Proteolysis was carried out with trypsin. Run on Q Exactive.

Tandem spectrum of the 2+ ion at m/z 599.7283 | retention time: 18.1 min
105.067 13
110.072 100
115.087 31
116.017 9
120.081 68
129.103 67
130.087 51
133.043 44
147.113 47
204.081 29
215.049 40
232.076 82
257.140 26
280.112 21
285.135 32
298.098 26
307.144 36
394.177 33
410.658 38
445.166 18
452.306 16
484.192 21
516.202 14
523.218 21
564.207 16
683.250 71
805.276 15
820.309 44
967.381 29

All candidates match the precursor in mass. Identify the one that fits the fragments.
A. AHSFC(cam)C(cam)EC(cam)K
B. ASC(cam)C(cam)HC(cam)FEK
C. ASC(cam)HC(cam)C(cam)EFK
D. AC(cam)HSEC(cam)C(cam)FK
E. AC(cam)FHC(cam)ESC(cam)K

Option E.

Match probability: 0.99
Labelled peaks:
mz,ion
110.072,immonium H
120.081,immonium F
129.103,y1-H2O
130.087,y1-NH3
133.043,immonium C(cam)
147.113,y1
204.081,a2
232.076,b2
257.140,int FH-CO
285.135,int FH
298.098,int HC(cam)
307.144,y2
394.177,y3
410.658,y6^2+
445.166,int C(cam)FH
484.192,y7^2+
516.202,b4
523.218,y4
564.207,y8^2+
683.250,y5
805.276,b6
820.309,y6
967.381,y7